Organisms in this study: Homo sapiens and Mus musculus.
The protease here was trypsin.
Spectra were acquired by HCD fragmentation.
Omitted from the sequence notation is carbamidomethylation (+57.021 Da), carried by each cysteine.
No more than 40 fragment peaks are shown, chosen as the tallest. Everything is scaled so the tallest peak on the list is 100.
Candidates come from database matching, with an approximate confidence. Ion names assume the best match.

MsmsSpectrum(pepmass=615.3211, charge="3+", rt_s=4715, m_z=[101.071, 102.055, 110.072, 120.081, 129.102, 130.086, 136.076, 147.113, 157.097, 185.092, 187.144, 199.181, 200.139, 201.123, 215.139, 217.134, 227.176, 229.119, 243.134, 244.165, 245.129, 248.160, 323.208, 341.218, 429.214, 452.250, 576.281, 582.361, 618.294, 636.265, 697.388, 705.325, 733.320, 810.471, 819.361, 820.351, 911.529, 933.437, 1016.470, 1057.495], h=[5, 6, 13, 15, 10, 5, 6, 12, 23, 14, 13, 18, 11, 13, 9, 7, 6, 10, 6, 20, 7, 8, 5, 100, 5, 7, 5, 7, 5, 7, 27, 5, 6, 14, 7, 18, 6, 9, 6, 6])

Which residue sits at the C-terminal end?
K = lysine.

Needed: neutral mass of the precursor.
Taking the proton mass 1.00728 off the m/z and then multiplying by 3 gives 1842.941 Da.

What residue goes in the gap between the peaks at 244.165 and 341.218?
They sit 97.053 apart, and that matches proline (P) (residue mass 97.053).

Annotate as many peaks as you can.
147.11 y1, 244.17 y2, 341.22 y3, 582.36 y5, 697.39 y6, 810.47 y7, 185.09 b2, 429.21 b4, 576.28 b5, 705.33 b6, 820.35 b7, 933.44 b8, 129.10 y1-H2O, 130.09 y1-NH3, 323.21 y3-H2O, 452.25 y4-NH3, 1016.47 b9-H2O, 157.10 a2, 187.14 LT-CO internal, 201.12 N(deam)L-CO internal, 215.14 LT internal, 217.13 PF-CO internal, 229.12 N(deam)L internal, 245.13 PF internal, 618.29 PPFFE internal, 636.27 PFFEN(deam) internal, 733.32 PPFFEN(deam) internal, 101.07 immonium Q, 102.06 immonium E, 120.08 immonium F

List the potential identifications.
SPPFFEN(deam)LTLDLQPPK
Chance of being right: 98%

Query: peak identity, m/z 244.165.
The peak at m/z 244.165 is assigned to y2, which represents the last 2 residues (PK), charge 1+.

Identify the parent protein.
Cytoplasmic aconitate hydratase (ACO1, P21399, Homo sapiens), residues 645 to 660.

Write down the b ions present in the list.
b2, b4, b5, b6, b7 and b8.